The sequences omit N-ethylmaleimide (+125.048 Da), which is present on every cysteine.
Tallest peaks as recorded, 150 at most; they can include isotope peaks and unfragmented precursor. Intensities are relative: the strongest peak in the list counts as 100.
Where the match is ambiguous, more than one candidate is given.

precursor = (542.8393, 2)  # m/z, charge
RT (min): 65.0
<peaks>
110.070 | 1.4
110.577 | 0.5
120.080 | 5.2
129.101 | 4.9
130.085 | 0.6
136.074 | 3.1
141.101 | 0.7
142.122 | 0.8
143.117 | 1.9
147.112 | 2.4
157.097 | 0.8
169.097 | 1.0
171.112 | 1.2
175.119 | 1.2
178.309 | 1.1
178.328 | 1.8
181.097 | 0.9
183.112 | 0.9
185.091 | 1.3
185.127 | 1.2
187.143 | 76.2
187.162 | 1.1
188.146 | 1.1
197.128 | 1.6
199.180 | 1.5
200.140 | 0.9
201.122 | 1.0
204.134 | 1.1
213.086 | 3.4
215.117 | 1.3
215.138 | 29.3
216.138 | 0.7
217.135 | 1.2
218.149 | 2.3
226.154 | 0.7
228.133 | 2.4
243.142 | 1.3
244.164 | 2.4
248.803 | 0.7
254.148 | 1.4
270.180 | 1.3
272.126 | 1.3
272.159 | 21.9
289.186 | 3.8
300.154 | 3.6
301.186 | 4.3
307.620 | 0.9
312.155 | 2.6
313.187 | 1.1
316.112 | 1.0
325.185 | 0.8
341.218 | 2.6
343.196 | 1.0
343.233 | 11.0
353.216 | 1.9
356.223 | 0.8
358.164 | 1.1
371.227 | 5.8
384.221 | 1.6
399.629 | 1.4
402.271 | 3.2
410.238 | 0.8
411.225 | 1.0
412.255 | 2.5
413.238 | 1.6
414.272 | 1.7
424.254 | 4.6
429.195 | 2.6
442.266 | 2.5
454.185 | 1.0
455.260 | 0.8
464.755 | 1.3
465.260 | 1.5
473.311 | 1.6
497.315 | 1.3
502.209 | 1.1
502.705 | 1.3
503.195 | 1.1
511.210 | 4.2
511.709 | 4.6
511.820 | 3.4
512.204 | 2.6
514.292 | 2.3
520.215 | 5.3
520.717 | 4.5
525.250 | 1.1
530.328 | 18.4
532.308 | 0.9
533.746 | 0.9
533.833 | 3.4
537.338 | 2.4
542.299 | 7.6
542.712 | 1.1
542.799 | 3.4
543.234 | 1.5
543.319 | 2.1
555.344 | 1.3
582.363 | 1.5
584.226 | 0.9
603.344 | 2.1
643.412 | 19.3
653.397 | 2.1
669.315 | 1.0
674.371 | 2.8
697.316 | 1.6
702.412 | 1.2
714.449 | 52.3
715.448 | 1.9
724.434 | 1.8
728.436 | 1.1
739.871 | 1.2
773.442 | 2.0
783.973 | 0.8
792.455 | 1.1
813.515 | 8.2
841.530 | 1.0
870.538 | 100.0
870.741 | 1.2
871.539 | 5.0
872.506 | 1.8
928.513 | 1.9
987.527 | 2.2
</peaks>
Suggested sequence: TLGVALGALAAK (confidence 99%)
Elemental formula: C49H89N13O14
Monoisotopic mass: 1083.6652 Da
Mass error: -1.1 ppm
Intensity explained: 74%
Bond coverage: 10 of 11
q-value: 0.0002
Measured neutral mass: 1083.664 Da
Stretches of unproven order: T1-L2
Annotated peaks:
129.101  y1-H2O
130.085  y1-NH3
143.117  int LG-CO
147.112  y1
157.097  int GV
171.112  int LG
185.127  int AL
187.143  a2
188.146  a2 M+1
197.128  b2-H2O
200.140  y2-H2O
201.122  y2-NH3
215.138  b2
218.149  y2
228.133  int GVA
244.164  a3
254.148  b3-H2O
270.180  int LGV
272.159  b3
289.186  y3
313.187  int ALGA
341.218  int LGVA
343.233  a4
353.216  b4-H2O
371.227  b4
402.271  y4
414.272  a5
424.254  b5-H2O
442.266  b5
473.311  y5
530.328  y6
533.833  prec-H2O++
537.338  b6-H2O
555.344  b6
643.412  y7
714.449  y8
715.448  y8 M+1
813.515  y9
870.538  y10
871.539  y10 M+1

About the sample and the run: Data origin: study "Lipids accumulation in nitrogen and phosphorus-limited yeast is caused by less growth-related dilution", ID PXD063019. Organisms in this study: Yarrowia lipolytica and Rhodotorula toruloides. Protease used: trypsin. Spectra were acquired by HCD fragmentation.